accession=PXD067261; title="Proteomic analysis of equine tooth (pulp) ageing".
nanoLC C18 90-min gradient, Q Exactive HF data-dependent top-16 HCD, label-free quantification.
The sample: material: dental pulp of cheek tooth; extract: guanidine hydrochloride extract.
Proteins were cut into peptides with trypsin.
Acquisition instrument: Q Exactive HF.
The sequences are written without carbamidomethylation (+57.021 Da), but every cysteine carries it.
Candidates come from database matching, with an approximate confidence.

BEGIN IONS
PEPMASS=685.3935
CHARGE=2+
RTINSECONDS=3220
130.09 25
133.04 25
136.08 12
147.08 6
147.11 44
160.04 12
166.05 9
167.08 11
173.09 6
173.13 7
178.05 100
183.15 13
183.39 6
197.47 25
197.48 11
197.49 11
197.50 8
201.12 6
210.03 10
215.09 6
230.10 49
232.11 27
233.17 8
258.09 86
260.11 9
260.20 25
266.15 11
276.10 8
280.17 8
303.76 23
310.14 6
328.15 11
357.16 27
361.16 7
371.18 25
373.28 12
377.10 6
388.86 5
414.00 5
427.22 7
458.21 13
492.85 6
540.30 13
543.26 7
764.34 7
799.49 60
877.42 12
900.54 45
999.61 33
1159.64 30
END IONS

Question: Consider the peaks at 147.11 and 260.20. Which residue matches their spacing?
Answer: The match is leucine or isoleucine (L/I): gap 113.09, residue mass 113.08.

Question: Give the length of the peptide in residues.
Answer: Its length is 12 residues.

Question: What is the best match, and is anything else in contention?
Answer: IPCVTPETVLIK, high

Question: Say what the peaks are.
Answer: 130.09 is y1-NH3 | 133.04 is imm C(cam) | 147.11 is y1 | 183.15 is a2 | 260.20 is y2 | 310.14 is TPE-H2O internal | 328.15 is TPE internal | 357.16 is PCV internal | 361.16 is CVT internal | 371.18 is b3 | 373.28 is y3 | 427.22 is VTPE internal | 458.21 is PCVT internal | 540.30 is PETVL internal | 799.49 is y7 | 900.54 is y8 | 999.61 is y9 | 1159.64 is y10

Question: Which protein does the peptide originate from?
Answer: Ankyrin-1 (ANK1, A0A3Q2H0W2), residues 903 to 914.